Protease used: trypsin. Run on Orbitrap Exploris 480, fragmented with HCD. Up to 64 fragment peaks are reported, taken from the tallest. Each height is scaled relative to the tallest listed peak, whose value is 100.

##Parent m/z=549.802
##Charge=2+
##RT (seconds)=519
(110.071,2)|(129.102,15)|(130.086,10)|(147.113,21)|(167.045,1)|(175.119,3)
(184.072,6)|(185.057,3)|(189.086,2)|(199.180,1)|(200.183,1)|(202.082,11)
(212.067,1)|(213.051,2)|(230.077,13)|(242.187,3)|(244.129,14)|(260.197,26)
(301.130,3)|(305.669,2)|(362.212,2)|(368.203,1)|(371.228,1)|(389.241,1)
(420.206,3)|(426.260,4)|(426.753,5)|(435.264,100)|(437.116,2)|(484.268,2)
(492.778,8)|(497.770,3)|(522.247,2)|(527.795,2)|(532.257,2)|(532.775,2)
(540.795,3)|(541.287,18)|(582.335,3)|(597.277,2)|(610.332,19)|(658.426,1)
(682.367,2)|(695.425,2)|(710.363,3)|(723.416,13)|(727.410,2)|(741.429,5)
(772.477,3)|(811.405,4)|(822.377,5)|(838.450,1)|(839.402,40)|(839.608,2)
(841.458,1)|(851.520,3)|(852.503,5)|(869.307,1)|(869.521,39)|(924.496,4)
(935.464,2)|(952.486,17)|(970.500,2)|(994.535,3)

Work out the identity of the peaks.
- y1, 147.11
- y2, 260.20
- y3, 389.24
- y5, 658.43
- y7, 869.52
- y7^2+, 435.26
- y8^2+, 492.78
- b2, 230.08
- b5, 597.28
- b6, 710.36
- b7, 839.40
- b7^2+, 420.21
- b8, 952.49
- y1-H2O, 129.10
- y1-NH3, 130.09
- y2-H2O, 242.19
- y3-H2O, 371.23
- y7-NH3, 852.50
- y7-H2O^2+, 426.26
- y7-NH3^2+, 426.75
- y8-NH3^2+, 484.27
- b2-H2O, 212.07
- b2-NH3, 213.05
- b7-NH3, 822.38
- b8-NH3, 935.46
- a2, 202.08
- a6, 682.37
- a7, 811.41
- a8, 924.50
- precursor-H2O^2+, 540.80
- precursor-NH3^2+, 541.29
- int PNR, 368.20
- int PNRIE, 610.33
- int PNRIEL, 723.42

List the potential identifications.
1. NDPNRIELK - secure

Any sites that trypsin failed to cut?
The enzyme failed to cut after R5, giving a count of 1.

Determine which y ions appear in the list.
y1, y2, y3, y5, y7 and y8.